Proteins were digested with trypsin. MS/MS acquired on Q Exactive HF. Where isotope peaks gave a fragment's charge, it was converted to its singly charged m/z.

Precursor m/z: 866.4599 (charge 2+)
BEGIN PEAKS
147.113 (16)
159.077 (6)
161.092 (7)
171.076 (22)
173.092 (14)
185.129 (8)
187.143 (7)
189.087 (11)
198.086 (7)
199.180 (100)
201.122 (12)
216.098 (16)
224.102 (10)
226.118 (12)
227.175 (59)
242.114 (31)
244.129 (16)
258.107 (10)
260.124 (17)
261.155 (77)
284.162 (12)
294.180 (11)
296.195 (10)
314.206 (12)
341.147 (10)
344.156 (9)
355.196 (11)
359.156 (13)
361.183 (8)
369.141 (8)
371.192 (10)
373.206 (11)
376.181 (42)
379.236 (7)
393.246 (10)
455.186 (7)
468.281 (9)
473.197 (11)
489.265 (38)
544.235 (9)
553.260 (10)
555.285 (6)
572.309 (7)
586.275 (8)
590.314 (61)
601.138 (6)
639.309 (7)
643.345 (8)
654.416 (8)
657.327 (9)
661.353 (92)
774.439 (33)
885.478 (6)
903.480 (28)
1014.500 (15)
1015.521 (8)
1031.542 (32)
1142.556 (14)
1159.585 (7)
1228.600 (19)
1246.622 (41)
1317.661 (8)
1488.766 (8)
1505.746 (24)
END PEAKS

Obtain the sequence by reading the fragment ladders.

The precursor's neutral mass is 1730.905 Da, given m/z 866.4599 and charge 2+.

Start at 19.018 (water plus a proton) and follow the y series from the C-terminus:
y1 147.113: +128.095 = K
y2 261.155: +114.042 = N
y3 376.181: +115.026 = D
y4 489.265: +113.084 = L/I
y5 590.314: +101.049 = T
y6 661.353: +71.039 = A
y7 774.439: +113.086 = L/I
y8 903.480: +129.041 = E
y9 1031.542: +128.062 = Q
y10 1159.585: +128.043 = Q
y11 1246.622: +87.037 = S
y12 1317.661: +71.039 = A
y14 1505.746: +188.085 = tentatively S + T, order unknown
MH+ - last y ion: 226.17 = maybe L/I + L/I

b-ion ladder, read starting at the N-terminus, from a single proton (1.007):
b2 227.175: +226.168 = maybe L/I + L/I
b3 314.206: +87.031 = S

The complement of y 1317.661 lies 101.05 from b 314.206: T

Partial sequence: [226.168]STASQQELATLDNK. Each L may be isoleucine.

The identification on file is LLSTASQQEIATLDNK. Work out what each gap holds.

226.168 = LL (calculated 226.168)
Total: 1730.905 Da calculated, 1730.905 Da from the precursor.

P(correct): 0.99
Fragment ions:
- 147.113: y1
- 159.077: int AS
- 161.092: int ST-CO
- 171.076: int ST-H2O
- 173.092: int TA
- 185.129: int IA
- 189.087: int ST
- 198.086: int SQ-H2O
- 199.180: a2
- 201.122: int LS
- 216.098: int SQ
- 227.175: b2
- 242.114: int STA-H2O
- 244.129: y2-NH3
- 258.107: int QE
- 260.124: int STA
- 261.155: y2
- 296.195: b3-H2O
- 314.206: b3
- 344.156: int SQQ
- 359.156: y3-NH3
- 371.192: int QEI
- 373.206: int LSTA
- 376.181: y3
- 468.281: b5-H2O
- 473.197: int SQQE
- 489.265: y4
- 572.309: y5-H2O
- 590.314: y5
- 643.345: y6-H2O
- 661.353: y6
- 774.439: y7
- 903.480: y8
- 1014.500: y9-NH3
- 1031.542: y9
- 1142.556: y10-NH3
- 1159.585: y10
- 1228.600: y11-H2O
- 1246.622: y11
- 1317.661: y12
- 1505.746: y14